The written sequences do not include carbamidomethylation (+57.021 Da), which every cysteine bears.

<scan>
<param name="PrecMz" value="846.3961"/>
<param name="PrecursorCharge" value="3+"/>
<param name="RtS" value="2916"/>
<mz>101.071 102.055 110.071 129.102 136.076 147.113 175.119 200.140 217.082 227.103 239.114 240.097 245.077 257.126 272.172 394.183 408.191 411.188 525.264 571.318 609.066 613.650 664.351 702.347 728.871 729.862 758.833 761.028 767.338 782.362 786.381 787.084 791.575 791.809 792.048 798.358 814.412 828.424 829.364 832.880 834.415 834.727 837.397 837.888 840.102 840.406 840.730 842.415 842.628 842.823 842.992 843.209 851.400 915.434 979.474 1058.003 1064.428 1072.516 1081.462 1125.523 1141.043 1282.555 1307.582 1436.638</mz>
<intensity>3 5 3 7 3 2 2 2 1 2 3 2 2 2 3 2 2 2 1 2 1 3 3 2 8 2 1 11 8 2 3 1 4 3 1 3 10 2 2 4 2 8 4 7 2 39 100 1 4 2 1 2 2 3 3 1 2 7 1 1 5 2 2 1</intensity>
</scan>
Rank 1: QQHGEKEEDEGEQPRPFPFPR
Conf.: very strong
Elemental formula: C110H161N33O37; Explained intensity: 67%; Cleavages seen: 11 of 20; Measured neutral mass: 2536.166 Da
Interpreted peaks: prec-NH3^3 (840.730), prec-H2O^3 (840.406), y19^3 (761.028), y12^2 (728.871), y18^2 (1072.516), y19^2 (1141.043), imm. E (102.055), b7 (837.397), imm. H (110.071), y16^2 (979.474), y11^2 (664.351), y15^2 (915.434), y2 (272.172), a1 (101.071), y13^2 (786.381), b2-H2O (239.114), internal-ED (245.077), b3 (394.183), b9-NH3 (1064.428), b2-NH3 (240.097), y1 (175.119), y9^2 (571.318), b2 (257.126), internal-ED-CO (217.082), b9 (1081.462)

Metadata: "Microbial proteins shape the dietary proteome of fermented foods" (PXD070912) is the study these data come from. The sample: material: tempeh; extract: SDS lysate, S-Trap tryptic peptides. Digestion of the proteins employed trypsin. The instrument was Orbitrap Exploris 480, and the fragmentation method was HCD.